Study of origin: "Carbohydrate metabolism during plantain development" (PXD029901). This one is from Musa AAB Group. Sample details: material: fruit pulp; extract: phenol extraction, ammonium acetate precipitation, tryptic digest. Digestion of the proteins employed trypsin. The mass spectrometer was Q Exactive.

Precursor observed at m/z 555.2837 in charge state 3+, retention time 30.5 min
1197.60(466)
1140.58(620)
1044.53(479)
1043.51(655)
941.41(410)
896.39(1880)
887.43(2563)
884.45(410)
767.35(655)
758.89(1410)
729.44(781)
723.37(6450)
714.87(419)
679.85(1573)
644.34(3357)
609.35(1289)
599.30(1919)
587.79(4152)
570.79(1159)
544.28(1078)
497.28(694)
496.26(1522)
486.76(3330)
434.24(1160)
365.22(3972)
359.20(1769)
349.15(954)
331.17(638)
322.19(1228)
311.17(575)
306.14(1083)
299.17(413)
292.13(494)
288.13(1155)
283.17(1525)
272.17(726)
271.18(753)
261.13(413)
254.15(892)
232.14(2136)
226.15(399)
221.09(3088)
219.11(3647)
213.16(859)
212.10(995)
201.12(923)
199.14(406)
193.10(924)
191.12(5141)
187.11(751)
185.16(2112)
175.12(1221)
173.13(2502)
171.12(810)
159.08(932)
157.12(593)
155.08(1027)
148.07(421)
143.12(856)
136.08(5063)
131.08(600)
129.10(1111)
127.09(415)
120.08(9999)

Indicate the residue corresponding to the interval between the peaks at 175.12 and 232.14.
A difference of 57.02 is observed; it matches glycine (G), residue mass 57.02.

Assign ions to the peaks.
175.12 y1 +R
232.14 y2 +G
729.44 y6
365.22 y6^2
486.76 y9^2 +AGD
544.28 y10^2 +D
587.79 y11^2 +S
644.34 y12^2 +L
679.85 y13^2 +A
723.37 y14^2 +S
758.89 y15^2 +A
219.11 b2 +FA
306.14 b3 +S
288.13 b3-H2O
191.12 a2
131.08 int(AS-CO)
159.08 int(AS)
173.13 int(LS-CO)
201.12 int(LS)
120.08 immonium F

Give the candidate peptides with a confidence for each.
FASALSDAGDIRVEGR [99%]